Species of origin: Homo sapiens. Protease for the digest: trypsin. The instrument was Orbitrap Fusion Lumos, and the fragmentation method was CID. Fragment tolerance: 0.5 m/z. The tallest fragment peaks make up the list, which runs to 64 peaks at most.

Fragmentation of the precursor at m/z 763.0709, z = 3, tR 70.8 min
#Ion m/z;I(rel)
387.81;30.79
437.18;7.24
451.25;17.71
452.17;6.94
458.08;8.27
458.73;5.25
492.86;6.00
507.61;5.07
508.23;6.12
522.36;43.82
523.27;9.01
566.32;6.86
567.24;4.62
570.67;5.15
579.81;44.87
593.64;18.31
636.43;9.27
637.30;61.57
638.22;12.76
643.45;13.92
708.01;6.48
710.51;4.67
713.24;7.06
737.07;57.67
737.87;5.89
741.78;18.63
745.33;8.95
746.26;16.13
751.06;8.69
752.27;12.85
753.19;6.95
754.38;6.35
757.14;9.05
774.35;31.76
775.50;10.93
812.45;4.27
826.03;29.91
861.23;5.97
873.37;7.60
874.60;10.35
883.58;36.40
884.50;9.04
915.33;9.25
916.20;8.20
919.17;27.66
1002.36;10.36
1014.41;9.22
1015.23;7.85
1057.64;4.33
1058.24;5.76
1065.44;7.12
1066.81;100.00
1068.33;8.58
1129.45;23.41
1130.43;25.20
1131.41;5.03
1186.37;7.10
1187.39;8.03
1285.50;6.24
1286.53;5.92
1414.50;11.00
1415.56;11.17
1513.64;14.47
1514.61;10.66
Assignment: [TMTpro]-FNWYVDGVEVHN[Deamidated]AK[TMTpro] (95%)
Mods: a TMTpro tag on the N-terminus, deamidation on N12 and a TMTpro tag on K14
Mass error: -0.9 ppm
Matched intensity: 59%
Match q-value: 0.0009
Measured neutral mass: 2286.191 Da
What each peak is:
  451.25 y1
  522.36 y2
  637.30 y3
  774.35 y4
  387.81 y4 2+
  873.37 y5
  437.18 y5 2+
  1002.36 y6
  579.81 y8 2+
  861.23 y12 2+
  566.32 b2
  752.27 b3
  915.33 b4
  1014.41 b5
  1129.45 b6
  1186.37 b7
  593.64 b7 2+
  1285.50 b8
  643.45 b8 2+
  1414.50 b9
  708.01 b9 2+
  1513.64 b10
  826.03 b11 2+
  883.58 b12 2+
  919.17 b13 2+
  570.67 y8-H2O 2+
  523.27 y2 isotope
  638.22 y3 isotope
  753.19 b3 isotope
  775.50 y4 isotope
  1286.53 b8 isotope
  1415.56 b9 isotope
  1514.61 b10 isotope